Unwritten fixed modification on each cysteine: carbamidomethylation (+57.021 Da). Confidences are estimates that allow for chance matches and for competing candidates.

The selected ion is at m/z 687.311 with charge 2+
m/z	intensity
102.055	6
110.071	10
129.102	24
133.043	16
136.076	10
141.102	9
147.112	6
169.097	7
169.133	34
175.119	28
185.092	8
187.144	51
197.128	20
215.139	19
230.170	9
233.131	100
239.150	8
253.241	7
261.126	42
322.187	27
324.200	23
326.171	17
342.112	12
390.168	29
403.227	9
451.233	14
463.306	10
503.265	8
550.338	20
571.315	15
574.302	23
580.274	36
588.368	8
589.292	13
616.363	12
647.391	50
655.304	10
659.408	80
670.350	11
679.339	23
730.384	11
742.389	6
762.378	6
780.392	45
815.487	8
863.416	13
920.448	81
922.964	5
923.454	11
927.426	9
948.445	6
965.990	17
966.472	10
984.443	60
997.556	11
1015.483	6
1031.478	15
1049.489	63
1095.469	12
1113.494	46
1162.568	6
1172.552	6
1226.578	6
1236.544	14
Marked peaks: {"Imm-E": 102.055, "y1": 175.119, "b2-CH4SO": 197.128, "a2": 233.131, "b2": 261.126, "y2": 322.187, "b3-CH4SO": 326.171, "b3": 390.168, "y3": 451.233, "y4": 580.274, "p-CH4SO++": 655.304, "y5": 679.339, "y6-H2O": 762.378, "y6": 780.392, "y8-CH4SO": 920.448, "y7": 927.426, "y8": 984.443, "y9-CH4SO": 1049.489, "y9-H2O": 1095.469, "y9": 1113.494, "y10-CH4SO": 1162.568, "y10": 1226.578}
Sequence: M[+15.9949]LEGM[+15.9949]TVEEFR, probability 99%
Modified residues: oxidation on M1 and oxidation on M5
Chemical formula: C57H92N14O21S2
Monoisotopic mass: 1372.6003 Da
Explained intensity: 51%
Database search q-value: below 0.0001
From protein: Dicer-like protein 1 (SMACR_00946, A0A8S8ZWR3)
Location: 1540-1550
Organism: Sordaria macrospora
Order taken from the database: none

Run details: Sample: Sordaria macrospora. Sample conditions: strain: R19027 (wild type); genotype: wild type; genome: PRJNA391581; material: mycelium; time: 7 days; medium: BMM liquid medium; method: trypsin digestion, pH 8. Digestion was done with trypsin.